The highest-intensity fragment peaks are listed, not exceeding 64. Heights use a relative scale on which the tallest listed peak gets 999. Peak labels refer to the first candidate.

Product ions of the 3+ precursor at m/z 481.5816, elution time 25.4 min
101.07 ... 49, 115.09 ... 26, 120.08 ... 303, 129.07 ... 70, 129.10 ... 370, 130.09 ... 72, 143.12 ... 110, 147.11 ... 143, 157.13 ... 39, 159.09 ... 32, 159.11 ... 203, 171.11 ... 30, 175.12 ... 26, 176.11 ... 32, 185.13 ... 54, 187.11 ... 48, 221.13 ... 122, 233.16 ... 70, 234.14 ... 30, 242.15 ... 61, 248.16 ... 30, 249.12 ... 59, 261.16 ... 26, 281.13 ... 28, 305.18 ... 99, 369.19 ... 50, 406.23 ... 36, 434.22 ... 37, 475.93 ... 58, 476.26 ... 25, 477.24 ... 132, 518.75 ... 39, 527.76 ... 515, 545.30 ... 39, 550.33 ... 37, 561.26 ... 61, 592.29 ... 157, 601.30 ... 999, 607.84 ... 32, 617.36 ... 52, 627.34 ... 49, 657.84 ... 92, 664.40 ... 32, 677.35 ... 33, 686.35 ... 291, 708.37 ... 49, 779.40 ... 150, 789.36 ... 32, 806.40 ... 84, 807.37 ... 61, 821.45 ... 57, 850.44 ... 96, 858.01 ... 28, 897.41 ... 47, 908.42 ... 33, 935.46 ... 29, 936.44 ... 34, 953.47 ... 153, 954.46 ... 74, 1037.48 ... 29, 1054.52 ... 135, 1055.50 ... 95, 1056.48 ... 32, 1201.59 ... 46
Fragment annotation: a2 101.07, immonium F 120.08, b2 129.07, y1-H2O 129.10, y1-NH3 130.09, int GI-CO 143.12, y1 147.11, int GI 171.11, int FT-CO 221.13, int IF-CO 233.16, b3 242.15, y2 248.16, int FT 249.12, int IF 261.16, y3 305.18, y4 434.22, y8^2 477.24, y9-H2O^2 518.75, y9^2 527.76, y10-H2O^2 592.29, y10^2 601.30, y11^2 657.84, y12-H2O^2 677.35, y12^2 686.35, y7 806.40, y8-H2O 935.46, y8-NH3 936.44, y8 953.47, y9-NH3 1037.48, y9 1054.52, y10 1201.59
Best match: AGIFTFSREEGTK
Match probability: 99%
Mods: none
Precursor error: +2.0 ppm
Intensity explained: 72%
From protein: Ribosomal protein uS12 methylthiotransferase RimO (rimO, B2ULZ9)
Position in protein: 350-362
Species: Akkermansia muciniphila
Neutral mass: 1441.723 Da
Order not shown by the fragments: S7-E9

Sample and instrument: Biological source: Akkermansia muciniphila ATCC BAA-835. Experimental condition: strain: MucT (ATCC BAA-835); material: cells; medium: basal medium; treatment: vehicle control; time: 12 h. The protease used was trypsin. The spectra come from Orbitrap Exploris 480, and fragmentation was by HCD.